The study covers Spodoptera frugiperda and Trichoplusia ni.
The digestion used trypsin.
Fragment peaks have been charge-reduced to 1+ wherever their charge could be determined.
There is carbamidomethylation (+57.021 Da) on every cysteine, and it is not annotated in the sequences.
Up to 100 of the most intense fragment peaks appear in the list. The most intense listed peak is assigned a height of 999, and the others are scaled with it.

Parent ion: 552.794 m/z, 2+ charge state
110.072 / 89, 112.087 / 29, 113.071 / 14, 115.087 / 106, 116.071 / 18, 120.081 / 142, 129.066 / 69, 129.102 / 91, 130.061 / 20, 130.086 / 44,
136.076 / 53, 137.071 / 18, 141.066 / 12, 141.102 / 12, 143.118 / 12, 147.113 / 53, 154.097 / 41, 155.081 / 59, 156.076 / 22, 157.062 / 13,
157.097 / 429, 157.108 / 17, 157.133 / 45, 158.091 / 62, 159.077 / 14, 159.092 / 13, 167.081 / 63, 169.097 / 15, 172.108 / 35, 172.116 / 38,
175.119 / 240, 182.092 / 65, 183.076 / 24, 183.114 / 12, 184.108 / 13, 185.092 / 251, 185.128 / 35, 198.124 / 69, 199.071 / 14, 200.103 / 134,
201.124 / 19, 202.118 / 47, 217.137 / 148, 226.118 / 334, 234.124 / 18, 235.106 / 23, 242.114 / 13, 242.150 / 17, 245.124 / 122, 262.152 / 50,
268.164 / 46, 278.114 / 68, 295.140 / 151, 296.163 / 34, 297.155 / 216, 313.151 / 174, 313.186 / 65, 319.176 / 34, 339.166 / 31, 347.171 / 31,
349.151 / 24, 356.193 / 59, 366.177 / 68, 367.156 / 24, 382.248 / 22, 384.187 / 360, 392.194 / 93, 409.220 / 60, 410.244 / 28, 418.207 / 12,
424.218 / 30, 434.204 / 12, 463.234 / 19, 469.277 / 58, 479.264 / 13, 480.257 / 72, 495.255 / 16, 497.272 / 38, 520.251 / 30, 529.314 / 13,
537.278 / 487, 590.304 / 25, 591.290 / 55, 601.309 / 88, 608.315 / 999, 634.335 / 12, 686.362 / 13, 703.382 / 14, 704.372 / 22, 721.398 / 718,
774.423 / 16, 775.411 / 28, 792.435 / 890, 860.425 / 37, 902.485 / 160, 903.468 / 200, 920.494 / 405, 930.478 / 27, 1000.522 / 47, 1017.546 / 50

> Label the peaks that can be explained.
y1 at 175.119 | y2 at 262.152 | y3 at 409.220 | y4 at 480.257 | y5 at 537.278 | y6 at 608.315 | y7 at 721.398 | y8 at 792.435 | y9 at 920.494 | y10 at 1017.546 | b2 at 185.092 | b3 at 313.151 | b4 at 384.187 | b5 at 497.272 | y1-H2O at 157.108 | y1-NH3 at 158.091 | y2-NH3 at 245.124 | y3-NH3 at 392.194 | y4-NH3 at 463.234 | y5-NH3 at 520.251 | y6-H2O at 590.304 | y6-NH3 at 591.290 | y7-H2O at 703.382 | y7-NH3 at 704.372 | y8-H2O at 774.423 | y8-NH3 at 775.411 | y9-H2O at 902.485 | y9-NH3 at 903.468 | y10-NH3 at 1000.522 | b2-H2O at 167.081 | b3-H2O at 295.140 | b4-H2O at 366.177 | b5-H2O at 479.264 | a2 at 157.097 | a4 at 356.193 | a5 at 469.277 | internal AG at 129.066 | internal AI-CO at 157.133 | internal QA-CO at 172.108 | internal AI at 185.128 | internal PQ-CO at 198.124 | internal QA at 200.103 | internal PQ at 226.118 | internal FS at 235.106 | internal IAG at 242.150 | internal PQA at 297.155 | internal QAI at 313.186 | internal AGAF at 347.171 | immonium R-NH3 at 112.087 | immonium F at 120.081

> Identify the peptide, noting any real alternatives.
SPQAIAGAFSR
ID confidence: high, 99%

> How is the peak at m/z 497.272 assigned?
The ion at m/z 497.272 is b5, corresponding to the first 5 residues (SPQAI), charge 1+.

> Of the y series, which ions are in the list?
y1, y2, y3, y4, y5, y6, y7, y8, y9 and y10.

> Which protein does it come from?
ATP synthase subunit f, mitochondrial (LOC118281783, A0A2H1X381, Spodoptera frugiperda), residues 49 to 59; number of other genes with the same peptide: 1.

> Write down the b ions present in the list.
b2, b3, b4 and b5.